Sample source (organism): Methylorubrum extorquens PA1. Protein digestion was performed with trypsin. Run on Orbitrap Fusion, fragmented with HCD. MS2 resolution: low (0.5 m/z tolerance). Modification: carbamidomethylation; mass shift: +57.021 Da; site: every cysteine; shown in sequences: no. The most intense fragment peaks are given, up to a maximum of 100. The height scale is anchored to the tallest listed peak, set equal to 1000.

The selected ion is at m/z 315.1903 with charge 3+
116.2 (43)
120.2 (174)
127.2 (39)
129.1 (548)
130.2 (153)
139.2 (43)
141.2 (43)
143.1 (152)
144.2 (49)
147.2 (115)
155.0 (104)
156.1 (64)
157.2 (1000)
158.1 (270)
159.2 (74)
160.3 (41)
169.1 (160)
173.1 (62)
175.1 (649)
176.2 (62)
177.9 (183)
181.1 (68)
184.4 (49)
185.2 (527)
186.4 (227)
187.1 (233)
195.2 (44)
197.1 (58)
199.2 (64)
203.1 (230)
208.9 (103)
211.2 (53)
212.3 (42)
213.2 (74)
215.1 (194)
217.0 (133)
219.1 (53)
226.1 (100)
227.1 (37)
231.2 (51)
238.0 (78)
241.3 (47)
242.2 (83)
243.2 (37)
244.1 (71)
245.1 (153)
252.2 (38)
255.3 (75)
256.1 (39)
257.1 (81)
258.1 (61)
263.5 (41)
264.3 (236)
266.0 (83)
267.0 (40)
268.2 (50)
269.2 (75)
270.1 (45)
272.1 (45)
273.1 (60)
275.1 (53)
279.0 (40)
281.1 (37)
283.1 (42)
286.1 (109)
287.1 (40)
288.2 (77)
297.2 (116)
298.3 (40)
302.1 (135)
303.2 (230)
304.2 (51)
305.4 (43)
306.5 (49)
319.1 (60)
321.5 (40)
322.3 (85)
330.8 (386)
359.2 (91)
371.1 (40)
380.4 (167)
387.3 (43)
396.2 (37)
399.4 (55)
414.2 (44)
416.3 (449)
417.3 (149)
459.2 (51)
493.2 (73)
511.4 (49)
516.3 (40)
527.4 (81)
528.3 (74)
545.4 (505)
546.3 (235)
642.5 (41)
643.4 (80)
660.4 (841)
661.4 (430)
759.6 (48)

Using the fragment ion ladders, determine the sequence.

Precursor: m/z 315.1903; charge: 3+; neutral mass: 942.549 Da.

y ions read from the C-terminal end; the starting point is water plus a proton (19.018):
y1 175.1: +156.1 = R
y2 303.2: +128.1 = K/Q
y3 416.3: +113.1 = L/I
y4 545.4: +129.1 = E
y5 660.4: +115.0 = D
MH+ exceeds the last y ion by 283.2, corresponding to a gap (could be P + W, in either order)

Reading, N- to C-terminus: {283.2}DEL(K/Q)R (unresolved stretches are given as masses). Each L may be isoleucine.

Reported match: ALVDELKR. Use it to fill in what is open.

The gap of 283.2 is ALV, calculated 283.190.
The peptide's calculated mass is 942.550 Da.

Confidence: 99%
Assignments: 157.2 a2+ or y1-H2O+ | 175.1 y1+ | 185.2 b2+ | 208.9 y3++ | 286.1 y2-NH3+ | 303.2 y2+ | 330.8 y5++ | 380.4 y6++ | 416.3 y3+ | 417.3 y3+ isotope | 527.4 y4-H2O+ | 545.4 y4+ | 546.3 y4+ isotope | 643.4 y5-NH3+ | 660.4 y5+ | 661.4 y5+ isotope